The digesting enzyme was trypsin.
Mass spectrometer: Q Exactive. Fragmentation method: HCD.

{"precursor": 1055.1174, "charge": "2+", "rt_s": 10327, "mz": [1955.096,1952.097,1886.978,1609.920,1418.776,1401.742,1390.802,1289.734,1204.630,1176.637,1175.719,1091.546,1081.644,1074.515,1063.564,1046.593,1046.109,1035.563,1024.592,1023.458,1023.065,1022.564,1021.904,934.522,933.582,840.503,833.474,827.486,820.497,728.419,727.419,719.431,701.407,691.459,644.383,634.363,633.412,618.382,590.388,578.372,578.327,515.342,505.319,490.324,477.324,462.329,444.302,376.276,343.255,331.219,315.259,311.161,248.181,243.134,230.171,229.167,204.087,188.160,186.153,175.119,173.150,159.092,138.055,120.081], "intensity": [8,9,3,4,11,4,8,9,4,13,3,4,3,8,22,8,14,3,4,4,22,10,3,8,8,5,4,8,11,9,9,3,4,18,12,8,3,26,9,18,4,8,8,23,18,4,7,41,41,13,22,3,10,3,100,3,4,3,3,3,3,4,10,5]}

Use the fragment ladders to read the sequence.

The uncharged mass of the precursor at m/z 1055.1174 (2+) is 2108.220 Da.

In the y series, reading runs from the C-terminus and begins at water plus a proton (19.018):
y1 376.276: +357.258 = K(+229.16)
y2 477.324: +101.048 = T
y3 578.372: +101.048 = T
y4 691.459: +113.087 = L/I
y5 820.497: +129.038 = E
y6 933.582: +113.085 = L/I
y8 1175.719: +242.137 = a gap consistent with E + L/I
y10 1390.802: +215.083 = a gap consistent with N + T, or Q + S
Subtracting the last y ion from MH+: 718.43 = an unassigned stretch

The b series is read from the N-terminus and starts from a proton (1.007):
b1 343.255: +342.248 = L/I with the terminal +229.16
b2 490.324: +147.069 = F
b3 618.382: +128.058 = Q
b4 719.431: +101.049 = T
b5 833.474: +114.043 = N
b6 934.522: +101.048 = T
b7 1063.564: +129.042 = E
b9 1289.734: +226.170 = tentatively L/I + L/I
b10 1418.776: +129.042 = E

b 1063.564 plus y 933.582 differs from the neutral mass plus two protons by 113.09 = L/I

The peptide in the match is [TMT6plex]-LFQTNTELLELTTK[TMT6plex], at 2108.213 Da by calculation. The masses do not tell L from I, so that choice is not read from the ladders.

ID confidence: 0.99
Ions assigned: imm. F at 120.08, intact tag at 230.17, int(EL) at 243.13, a1 at 315.26, b1 at 343.26, y1 at 376.28, a2 at 462.33, y2 at 477.32, b2 at 490.32, y3 at 578.37, a3 at 590.39, b3 at 618.38, y4 at 691.46, b4 at 719.43, y5 at 820.50, b5 at 833.47, y6 at 933.58, b6 at 934.52, a7 at 1035.56, p-18^2+ at 1046.11, p-17^2+ at 1046.59, b7 at 1063.56, y8 at 1175.72, b9 at 1289.73, y10 at 1390.80, b10-17 at 1401.74, b10 at 1418.78